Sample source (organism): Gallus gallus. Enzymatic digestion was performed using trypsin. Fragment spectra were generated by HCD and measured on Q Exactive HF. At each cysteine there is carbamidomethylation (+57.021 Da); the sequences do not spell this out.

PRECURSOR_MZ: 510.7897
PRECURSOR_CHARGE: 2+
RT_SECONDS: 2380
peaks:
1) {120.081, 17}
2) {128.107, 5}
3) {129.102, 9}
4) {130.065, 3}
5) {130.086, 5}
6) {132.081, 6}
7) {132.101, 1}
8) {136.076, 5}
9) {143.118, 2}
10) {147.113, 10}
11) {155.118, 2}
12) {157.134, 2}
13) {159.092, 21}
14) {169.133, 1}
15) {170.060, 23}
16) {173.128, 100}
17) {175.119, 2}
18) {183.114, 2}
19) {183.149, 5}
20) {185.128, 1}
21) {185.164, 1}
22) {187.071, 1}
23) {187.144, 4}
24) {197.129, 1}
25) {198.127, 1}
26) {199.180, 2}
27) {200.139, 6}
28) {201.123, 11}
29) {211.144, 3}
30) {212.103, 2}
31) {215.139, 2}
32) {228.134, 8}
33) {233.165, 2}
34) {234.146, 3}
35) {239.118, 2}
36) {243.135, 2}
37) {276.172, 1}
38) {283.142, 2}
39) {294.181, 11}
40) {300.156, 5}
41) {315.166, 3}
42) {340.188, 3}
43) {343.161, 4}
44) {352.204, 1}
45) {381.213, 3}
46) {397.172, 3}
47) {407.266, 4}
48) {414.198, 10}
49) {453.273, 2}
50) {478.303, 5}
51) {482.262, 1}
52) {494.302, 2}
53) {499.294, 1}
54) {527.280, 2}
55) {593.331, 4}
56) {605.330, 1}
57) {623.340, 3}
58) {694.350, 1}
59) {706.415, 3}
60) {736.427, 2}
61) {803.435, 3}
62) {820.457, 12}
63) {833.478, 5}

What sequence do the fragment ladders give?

The neutral mass is 1019.565 Da for the 2+ precursor at m/z 510.7897.

Take water plus a proton (19.018) as the start and read the y series from the C-terminus:
y1 147.113: +128.095 = K
y2 294.181: +147.068 = F
y3 407.266: +113.085 = L/I
y4 478.303: +71.037 = A
y5 593.331: +115.028 = D
y6 706.415: +113.084 = L/I
y7 820.457: +114.042 = N
Subtracting the last y ion from MH+: 200.12 = a gap that may be L/I + S, or T + V (this step gives no order)

b ladder, read from the N-terminal end, beginning with a proton (1.007):
b2 201.123: +200.116 = a gap that may be L/I + S, or T + V (this step gives no order)
b3 315.166: +114.043 = N

So far the sequence reads [200.116]NLDALFK, with masses in place of the unread parts. I and L are not distinguished.

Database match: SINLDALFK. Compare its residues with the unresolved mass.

200.116 Da is SI, whose residues add up to 200.116.
Its calculated mass is 1019.565 Da, and the precursor gives 1019.565.

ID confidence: 99%
Peak assignments:
173.128 → a2
120.081 → imm F
820.457 → y7
201.123 → b2
294.181 → y2
147.113 → y1
414.198 → int NLDA
129.102 → y1-H2O
228.134 → int IN
200.139 → int IN-CO
300.156 → int LDA
130.086 → y1-NH3
478.303 → y4
593.331 → y5
343.161 → int NLD
407.266 → y3
706.415 → y6
315.166 → b3
803.435 → y7-NH3
183.114 → b2-H2O
157.134 → int AL-CO
185.128 → int AL
187.071 → int DA
276.172 → y2-H2O